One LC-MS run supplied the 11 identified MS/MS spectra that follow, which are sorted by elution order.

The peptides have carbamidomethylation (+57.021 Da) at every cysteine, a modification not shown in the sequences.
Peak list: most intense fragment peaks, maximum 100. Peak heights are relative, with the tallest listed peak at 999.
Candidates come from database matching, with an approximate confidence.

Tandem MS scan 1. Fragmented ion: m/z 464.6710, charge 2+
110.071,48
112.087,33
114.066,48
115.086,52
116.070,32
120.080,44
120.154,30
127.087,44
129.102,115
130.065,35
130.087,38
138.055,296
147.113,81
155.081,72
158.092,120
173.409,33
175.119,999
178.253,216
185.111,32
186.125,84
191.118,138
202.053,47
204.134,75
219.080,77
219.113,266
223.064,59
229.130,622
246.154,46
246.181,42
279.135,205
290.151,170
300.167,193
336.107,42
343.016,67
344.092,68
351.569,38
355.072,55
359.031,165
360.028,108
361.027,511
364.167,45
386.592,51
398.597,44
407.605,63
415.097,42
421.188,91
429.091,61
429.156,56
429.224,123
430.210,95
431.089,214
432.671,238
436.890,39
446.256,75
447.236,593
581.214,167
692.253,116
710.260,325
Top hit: AM(ox)ECGCGK
Posterior probability: 0.90
Intensity explained: 20%
Order not fixed by the main ion series: none
Peak assignments: 147.113 = y1; 204.134 = y2; 364.167 = y3; 421.188 = y4; 581.214 = y5; 710.260 = y6; 429.156 = y7^2; 219.080 = b2; 129.102 = y1-H2O; 130.087 = y1-NH3; 186.125 = y2-H2O; 692.253 = y6-H2O; 155.081 = b2-CH4SO; 432.671 = parent-CH4SO^2

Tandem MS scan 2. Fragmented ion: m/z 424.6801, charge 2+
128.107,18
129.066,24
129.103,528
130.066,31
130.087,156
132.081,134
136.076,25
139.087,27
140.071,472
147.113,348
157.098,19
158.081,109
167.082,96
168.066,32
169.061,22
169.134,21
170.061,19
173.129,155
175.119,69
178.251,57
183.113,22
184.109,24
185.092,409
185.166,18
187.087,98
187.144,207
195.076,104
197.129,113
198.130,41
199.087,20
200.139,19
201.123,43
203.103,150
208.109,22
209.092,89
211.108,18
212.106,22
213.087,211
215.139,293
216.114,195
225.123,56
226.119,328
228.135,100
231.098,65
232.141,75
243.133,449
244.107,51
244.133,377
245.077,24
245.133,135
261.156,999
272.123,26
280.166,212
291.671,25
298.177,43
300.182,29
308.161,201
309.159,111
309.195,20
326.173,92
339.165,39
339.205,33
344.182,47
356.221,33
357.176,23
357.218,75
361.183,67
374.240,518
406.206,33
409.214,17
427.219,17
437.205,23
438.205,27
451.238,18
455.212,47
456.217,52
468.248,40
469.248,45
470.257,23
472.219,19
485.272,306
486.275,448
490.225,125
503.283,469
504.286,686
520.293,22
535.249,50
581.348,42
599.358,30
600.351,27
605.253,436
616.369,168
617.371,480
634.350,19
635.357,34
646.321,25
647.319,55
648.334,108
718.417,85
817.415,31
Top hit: GWDEEGR
Posterior probability: 0.90
Intensity explained: 8%
Order not fixed by the main ion series: G1-W2
Peak assignments: 175.119 = y1; 232.141 = y2; 361.183 = y3; 490.225 = y4; 605.253 = y5; 244.107 = b2; 472.219 = y4-H2O; 216.114 = a2
Probable second peptide in the scan: ETLEINK [z=2] - 147.113 = y1; 231.098 = b2; 261.156 = y2; 344.182 = b3; 374.240 = y3; 503.283 = y4; 616.369 = y5

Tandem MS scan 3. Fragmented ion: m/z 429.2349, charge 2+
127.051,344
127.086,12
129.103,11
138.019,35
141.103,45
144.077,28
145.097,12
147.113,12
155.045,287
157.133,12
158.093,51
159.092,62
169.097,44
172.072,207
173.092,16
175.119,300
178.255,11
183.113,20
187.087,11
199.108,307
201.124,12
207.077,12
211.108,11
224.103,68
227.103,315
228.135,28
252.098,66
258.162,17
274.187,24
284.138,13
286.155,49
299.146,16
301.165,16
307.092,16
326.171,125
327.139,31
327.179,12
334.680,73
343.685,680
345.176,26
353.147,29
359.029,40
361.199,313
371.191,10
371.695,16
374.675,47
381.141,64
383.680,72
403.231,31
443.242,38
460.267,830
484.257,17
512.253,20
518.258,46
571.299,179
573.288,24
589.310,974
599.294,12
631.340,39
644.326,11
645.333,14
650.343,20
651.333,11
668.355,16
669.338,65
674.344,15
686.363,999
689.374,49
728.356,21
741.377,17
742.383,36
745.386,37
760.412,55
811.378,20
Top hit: PAVTWQR
Posterior probability: 0.90
Intensity explained: 9%
Order not fixed by the main ion series: V3-Q6
Peak assignments: 175.119 = y1; 689.374 = y5; 760.412 = y6; 169.097 = b2; 158.093 = y1-NH3; 286.155 = y2-NH3; 573.288 = y4-NH3; 141.103 = a2; 159.092 = imm. W

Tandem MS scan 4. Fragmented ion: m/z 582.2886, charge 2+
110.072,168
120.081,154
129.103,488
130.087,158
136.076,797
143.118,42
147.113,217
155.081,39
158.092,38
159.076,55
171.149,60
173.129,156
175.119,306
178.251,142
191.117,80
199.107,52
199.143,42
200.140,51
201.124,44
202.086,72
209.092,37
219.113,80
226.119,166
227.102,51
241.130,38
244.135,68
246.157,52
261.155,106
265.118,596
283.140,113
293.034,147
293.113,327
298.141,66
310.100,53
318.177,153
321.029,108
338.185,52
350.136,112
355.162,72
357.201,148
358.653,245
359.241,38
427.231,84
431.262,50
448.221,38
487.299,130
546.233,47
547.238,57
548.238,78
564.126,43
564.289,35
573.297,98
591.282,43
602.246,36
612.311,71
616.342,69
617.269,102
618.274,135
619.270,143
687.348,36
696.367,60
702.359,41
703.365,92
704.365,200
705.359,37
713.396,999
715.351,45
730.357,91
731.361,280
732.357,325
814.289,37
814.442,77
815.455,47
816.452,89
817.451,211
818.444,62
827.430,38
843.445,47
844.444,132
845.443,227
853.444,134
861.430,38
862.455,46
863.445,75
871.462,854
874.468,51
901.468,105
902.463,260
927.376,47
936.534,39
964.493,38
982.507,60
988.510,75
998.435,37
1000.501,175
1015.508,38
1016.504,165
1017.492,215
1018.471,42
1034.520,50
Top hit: YEGTPEQLAR
Posterior probability: 0.99
Intensity explained: 39%
Order not fixed by the main ion series: none
Peak assignments: 175.119 = y1; 246.157 = y2; 359.241 = y3; 487.299 = y4; 616.342 = y5; 713.396 = y6; 357.201 = y6^2; 814.442 = y7; 871.462 = y8; 1000.501 = y9; 293.113 = b2; 350.136 = b3; 548.238 = b5; 158.092 = y1-NH3; 696.367 = y6-NH3; 427.231 = y8-H2O^2; 265.118 = a2; 355.162 = internal-PEQ; 136.076 = imm. Y

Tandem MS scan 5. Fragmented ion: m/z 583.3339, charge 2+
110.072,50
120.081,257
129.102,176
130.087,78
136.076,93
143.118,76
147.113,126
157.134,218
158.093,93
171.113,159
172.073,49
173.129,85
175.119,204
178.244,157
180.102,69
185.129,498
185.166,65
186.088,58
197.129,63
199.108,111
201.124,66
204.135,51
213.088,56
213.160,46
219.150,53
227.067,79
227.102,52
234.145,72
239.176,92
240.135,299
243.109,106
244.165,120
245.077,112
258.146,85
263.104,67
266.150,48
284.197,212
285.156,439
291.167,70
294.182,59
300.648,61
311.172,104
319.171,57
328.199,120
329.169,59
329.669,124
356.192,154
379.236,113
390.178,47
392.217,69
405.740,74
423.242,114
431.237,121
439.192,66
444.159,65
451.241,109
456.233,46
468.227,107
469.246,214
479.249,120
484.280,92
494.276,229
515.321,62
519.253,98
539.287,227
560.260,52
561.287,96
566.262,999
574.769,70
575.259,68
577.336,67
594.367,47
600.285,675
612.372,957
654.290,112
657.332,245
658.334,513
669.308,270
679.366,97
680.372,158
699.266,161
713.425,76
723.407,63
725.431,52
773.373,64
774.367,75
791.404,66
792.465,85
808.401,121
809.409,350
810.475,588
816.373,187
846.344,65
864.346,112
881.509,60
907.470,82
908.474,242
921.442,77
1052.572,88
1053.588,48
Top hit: IGNAPTPPAISK
Posterior probability: 0.99
Intensity explained: 26%
Protein's organism: Moorella thermoacetica
Order not fixed by the main ion series: P8-I10
Peak assignments: 147.113 = y1; 234.145 = y2; 515.321 = y5; 612.372 = y6; 713.425 = y7; 810.475 = y8; 405.740 = y8^2; 881.509 = y9; 1052.572 = y11; 171.113 = b2; 285.156 = b3; 356.192 = b4; 129.102 = y1-H2O; 130.087 = y1-NH3; 594.367 = y6-H2O; 792.465 = y8-H2O; 143.118 = a2; 328.199 = a4; 243.109 = internal-GNA; 266.150 = internal-PPA; 379.236 = internal-PPAI; 577.336 = internal-PTPPAI
Probable second peptide in the scan: GSIVETVSTSGK [z=2] - 204.135 = y2; 258.146 = b3; 291.167 = y3; 392.217 = y4; 479.249 = y5; 679.366 = y7; 808.401 = y8; 907.470 = y9

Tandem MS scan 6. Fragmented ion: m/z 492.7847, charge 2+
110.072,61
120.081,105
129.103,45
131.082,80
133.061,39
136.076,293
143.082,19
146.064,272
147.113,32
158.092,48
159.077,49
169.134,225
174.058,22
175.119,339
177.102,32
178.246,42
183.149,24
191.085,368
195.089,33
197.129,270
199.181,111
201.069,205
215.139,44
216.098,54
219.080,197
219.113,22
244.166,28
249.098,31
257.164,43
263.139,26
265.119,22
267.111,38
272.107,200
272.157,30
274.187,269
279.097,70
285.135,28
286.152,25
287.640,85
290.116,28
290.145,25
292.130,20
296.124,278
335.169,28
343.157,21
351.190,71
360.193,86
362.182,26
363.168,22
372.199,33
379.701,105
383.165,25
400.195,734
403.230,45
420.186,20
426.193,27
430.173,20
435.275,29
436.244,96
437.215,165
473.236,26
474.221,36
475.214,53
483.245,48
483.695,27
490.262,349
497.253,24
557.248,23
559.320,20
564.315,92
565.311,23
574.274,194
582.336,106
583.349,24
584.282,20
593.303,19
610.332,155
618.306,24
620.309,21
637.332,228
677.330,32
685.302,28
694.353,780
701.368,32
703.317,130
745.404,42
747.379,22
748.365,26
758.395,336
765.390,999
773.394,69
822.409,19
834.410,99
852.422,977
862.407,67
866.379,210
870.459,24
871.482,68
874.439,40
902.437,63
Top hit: IIGHEFIR
Posterior probability: 0.90
Intensity explained: 13%
Order not fixed by the main ion series: F6-I7
Peak assignments: 175.119 = y1; 435.275 = y3; 564.315 = y4; 701.368 = y5; 351.190 = y5^2; 758.395 = y6; 379.701 = y6^2; 871.482 = y7; 436.244 = y7^2; 158.092 = y1-NH3; 199.181 = a2; 110.072 = imm. H; 120.081 = imm. F
Probable second peptide in the scan: RENPLYEHFDR [z=3] - 286.152 = b2; 290.145 = y2; 400.195 = b3; 437.215 = y3; 574.274 = y4; 610.332 = b5; 703.317 = y5; 773.394 = b6; 866.379 = y6; 902.437 = b7

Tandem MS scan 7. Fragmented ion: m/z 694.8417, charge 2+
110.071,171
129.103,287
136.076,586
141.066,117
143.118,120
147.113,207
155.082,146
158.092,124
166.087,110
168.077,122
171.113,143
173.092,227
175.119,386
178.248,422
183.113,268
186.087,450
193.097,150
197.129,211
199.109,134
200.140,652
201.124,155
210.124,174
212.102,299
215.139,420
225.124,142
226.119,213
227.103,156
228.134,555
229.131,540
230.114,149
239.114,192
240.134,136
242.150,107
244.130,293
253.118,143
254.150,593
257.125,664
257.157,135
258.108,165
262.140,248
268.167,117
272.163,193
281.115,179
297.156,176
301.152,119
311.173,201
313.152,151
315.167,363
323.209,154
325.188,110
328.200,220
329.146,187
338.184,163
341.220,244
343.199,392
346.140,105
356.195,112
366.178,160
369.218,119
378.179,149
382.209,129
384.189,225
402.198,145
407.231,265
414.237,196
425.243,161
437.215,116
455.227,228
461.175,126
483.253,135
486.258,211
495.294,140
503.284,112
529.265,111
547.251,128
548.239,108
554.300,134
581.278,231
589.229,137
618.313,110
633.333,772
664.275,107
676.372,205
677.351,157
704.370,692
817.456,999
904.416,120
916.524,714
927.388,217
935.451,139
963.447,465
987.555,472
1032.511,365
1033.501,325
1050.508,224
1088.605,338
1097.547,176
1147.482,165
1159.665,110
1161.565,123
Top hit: NLPEM(ox)AAELQEK
Posterior probability: 0.90
Intensity explained: 10%
Order not fixed by the main ion series: N1-L2, M5-E11
Peak assignments: 147.113 = y1; 935.451 = y8; 581.278 = y10^2; 228.134 = b2; 325.188 = b3; 129.103 = y1-H2O; 1097.547 = y10-CH4SO; 210.124 = b2-H2O; 200.140 = a2
Probable second peptide in the scan: ASAATAVLAGTAGATR [z=2] - 175.119 = y1; 230.114 = b3; 301.152 = b4; 402.198 = b5; 633.333 = y7; 704.370 = y8; 817.456 = y9; 916.524 = y10; 987.555 = y11; 1088.605 = y12

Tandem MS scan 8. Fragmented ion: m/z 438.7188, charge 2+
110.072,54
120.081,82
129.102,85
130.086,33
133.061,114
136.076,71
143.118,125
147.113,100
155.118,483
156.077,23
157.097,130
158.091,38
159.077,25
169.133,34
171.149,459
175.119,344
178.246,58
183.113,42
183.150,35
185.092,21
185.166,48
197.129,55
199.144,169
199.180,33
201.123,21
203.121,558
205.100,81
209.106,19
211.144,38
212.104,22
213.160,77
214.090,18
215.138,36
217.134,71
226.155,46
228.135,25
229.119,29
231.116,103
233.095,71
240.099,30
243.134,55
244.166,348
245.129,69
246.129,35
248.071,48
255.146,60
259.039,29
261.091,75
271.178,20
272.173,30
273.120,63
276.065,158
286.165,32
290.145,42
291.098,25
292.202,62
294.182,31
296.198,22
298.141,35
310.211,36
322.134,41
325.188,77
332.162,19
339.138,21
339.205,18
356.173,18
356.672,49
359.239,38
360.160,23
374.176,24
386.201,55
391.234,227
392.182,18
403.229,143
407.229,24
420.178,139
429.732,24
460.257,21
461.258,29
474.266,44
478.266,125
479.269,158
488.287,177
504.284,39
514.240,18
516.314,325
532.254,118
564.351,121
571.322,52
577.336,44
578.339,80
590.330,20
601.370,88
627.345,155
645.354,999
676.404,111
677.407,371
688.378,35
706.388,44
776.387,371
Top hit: DCIPFPK
Posterior probability: 0.90
Intensity explained: 14%
Order not fixed by the main ion series: D1-C2
Peak assignments: 147.113 = y1; 244.166 = y2; 391.234 = y3; 488.287 = y4; 601.370 = y5; 276.065 = b2; 129.102 = y1-H2O; 130.086 = y1-NH3; 226.155 = y2-H2O; 248.071 = a2; 120.081 = imm. F
Probable second peptide in the scan: VMELLDR [z=2] - 175.119 = y1; 231.116 = b2; 290.145 = y2; 360.160 = b3; 403.229 = y3; 516.314 = y4; 645.354 = y5

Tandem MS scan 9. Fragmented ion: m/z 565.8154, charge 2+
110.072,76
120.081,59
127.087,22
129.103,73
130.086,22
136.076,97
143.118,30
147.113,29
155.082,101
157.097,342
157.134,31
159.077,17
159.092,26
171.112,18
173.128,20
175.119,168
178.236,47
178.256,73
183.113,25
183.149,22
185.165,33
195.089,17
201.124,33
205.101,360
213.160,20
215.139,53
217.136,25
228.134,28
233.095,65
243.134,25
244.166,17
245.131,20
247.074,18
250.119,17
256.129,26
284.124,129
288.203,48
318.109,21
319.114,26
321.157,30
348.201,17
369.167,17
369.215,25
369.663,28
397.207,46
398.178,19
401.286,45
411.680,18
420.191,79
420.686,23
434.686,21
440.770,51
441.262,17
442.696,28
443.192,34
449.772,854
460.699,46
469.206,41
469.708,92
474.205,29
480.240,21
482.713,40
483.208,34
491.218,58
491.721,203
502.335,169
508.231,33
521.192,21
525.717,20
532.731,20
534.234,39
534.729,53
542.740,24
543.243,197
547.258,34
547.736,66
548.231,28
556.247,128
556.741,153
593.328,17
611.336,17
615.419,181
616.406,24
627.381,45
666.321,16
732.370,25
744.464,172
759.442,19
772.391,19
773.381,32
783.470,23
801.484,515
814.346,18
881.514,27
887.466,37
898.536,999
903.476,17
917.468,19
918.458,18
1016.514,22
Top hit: TMPGELTILR
Posterior probability: 0.99
Intensity explained: 55%
Order not fixed by the main ion series: T1-M2
Peak assignments: 175.119 = y1; 288.203 = y2; 401.286 = y3; 502.335 = y4; 615.419 = y5; 744.464 = y6; 801.484 = y7; 898.536 = y8; 449.772 = y8^2; 233.095 = b2; 783.470 = y7-H2O; 881.514 = y8-NH3; 440.770 = y8-H2O^2; 441.262 = y8-NH3^2; 205.101 = a2; 127.087 = internal-PG-CO; 155.082 = internal-PG; 215.139 = internal-LT; 243.134 = internal-EL; 284.124 = internal-PGE; 397.207 = internal-PGEL; 611.336 = internal-PGELTI

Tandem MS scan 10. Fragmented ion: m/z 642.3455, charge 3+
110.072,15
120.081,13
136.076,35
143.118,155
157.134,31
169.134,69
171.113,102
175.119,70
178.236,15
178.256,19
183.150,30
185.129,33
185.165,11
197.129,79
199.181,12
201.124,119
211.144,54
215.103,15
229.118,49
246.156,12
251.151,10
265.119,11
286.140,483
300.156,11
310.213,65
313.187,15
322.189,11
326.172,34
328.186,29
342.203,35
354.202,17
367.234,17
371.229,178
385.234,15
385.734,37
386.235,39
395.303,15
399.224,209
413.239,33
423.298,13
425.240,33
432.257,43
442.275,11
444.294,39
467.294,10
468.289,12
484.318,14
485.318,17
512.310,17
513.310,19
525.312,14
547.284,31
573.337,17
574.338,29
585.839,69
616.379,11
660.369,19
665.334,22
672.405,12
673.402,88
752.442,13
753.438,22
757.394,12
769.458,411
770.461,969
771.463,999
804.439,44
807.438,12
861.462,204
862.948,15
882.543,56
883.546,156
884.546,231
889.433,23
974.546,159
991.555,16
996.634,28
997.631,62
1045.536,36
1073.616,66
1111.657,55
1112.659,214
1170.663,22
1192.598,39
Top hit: LAQVALHFGVNDLDGTVR
Posterior probability: 0.90
Intensity explained: 6%
Order not fixed by the main ion series: L1-A2, A5-L6, G9-V10, N11-D12, G15-V17
Peak assignments: 175.119 = y1; 432.257 = y4; 547.284 = y5; 660.369 = y6; 889.433 = y8; 1045.536 = y10; 1192.598 = y11; 665.334 = y12^2; 757.394 = y14^2; 185.129 = b2; 313.187 = b3; 157.134 = a2; 110.072 = imm. H; 120.081 = imm. F
Probable second peptide in the scan: IPVIGMGGIVTAR [z=2] - 211.144 = b2; 246.156 = y2; 310.213 = b3; 423.298 = b4; 616.379 = y6; 673.402 = y7; 804.439 = y8; 861.462 = y9; 974.546 = y10; 1073.616 = y11; 1170.663 = y12

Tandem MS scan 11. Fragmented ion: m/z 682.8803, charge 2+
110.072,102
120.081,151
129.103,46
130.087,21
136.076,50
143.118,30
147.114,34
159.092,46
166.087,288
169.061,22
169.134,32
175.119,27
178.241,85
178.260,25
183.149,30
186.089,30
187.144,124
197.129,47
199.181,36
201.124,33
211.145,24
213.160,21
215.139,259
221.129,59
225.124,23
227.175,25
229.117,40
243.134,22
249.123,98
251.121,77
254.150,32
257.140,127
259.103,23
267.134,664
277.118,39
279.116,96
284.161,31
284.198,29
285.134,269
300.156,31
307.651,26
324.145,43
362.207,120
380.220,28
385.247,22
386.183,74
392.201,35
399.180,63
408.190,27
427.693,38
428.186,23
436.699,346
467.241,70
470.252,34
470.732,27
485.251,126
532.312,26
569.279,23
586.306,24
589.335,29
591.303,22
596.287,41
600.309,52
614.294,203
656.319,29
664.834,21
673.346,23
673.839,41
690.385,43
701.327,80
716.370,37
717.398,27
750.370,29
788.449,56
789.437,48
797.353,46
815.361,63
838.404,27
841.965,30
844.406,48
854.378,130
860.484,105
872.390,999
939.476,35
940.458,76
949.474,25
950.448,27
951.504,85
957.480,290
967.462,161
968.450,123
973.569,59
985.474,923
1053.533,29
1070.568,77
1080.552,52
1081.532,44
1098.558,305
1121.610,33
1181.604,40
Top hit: MFIIGLTGGIASGK
Posterior probability: 0.90
Intensity explained: 10%
Order not fixed by the main ion series: M1-F2, G5-L6, G9-I10, A11-G13
Peak assignments: 147.114 = y1; 362.207 = y4; 532.312 = y6; 589.335 = y7; 690.385 = y8; 860.484 = y10; 973.569 = y11; 279.116 = b2; 392.201 = b3; 129.103 = y1-H2O; 130.087 = y1-NH3; 673.346 = y8-NH3; 251.121 = a2; 120.081 = imm. F

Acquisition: Sampled organism(s): Moorella thermoacetica ATCC 39073. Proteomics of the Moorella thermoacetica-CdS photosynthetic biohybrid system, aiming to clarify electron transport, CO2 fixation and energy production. Sample conditions: strain: ATCC 39073. Protein digestion was performed with trypsin. Fragmentation by HCD; spectra measured on Orbitrap Fusion Lumos.